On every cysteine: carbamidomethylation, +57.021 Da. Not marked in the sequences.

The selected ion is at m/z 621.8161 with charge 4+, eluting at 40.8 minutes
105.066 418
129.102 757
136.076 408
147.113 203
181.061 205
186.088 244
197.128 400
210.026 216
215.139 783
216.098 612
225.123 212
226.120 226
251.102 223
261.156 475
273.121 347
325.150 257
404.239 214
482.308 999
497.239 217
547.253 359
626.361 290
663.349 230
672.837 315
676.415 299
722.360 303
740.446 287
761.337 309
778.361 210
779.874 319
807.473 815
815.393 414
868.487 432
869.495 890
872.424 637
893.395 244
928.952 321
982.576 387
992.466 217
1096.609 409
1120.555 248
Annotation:
a2 215.139
y17++ 872.424
y16++ 815.393
SQG internal 273.121
y18++ 928.952
y15++ 779.874
y13++ 672.837
y8-NH3 761.337
y14++ 722.360
y11 1120.555
y9 893.395
y7 663.349
b5-H2O 497.239
y10 992.466
b2-H2O 225.123
y8 778.361
Rank 1: ELSQGLINADVSHKVDDSSGSIGR, probability 0.90
Modified residues: none | Elemental formula: C102H170N32O40 | Matched intensity: 35% | Backbone bonds with an ion: 11 of 23 | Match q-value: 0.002 | Order taken from the database: E1-L6, S12-H13, S18-R24

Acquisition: Protease for the digest: trypsin. Fragmentation by HCD; spectra measured on Q Exactive.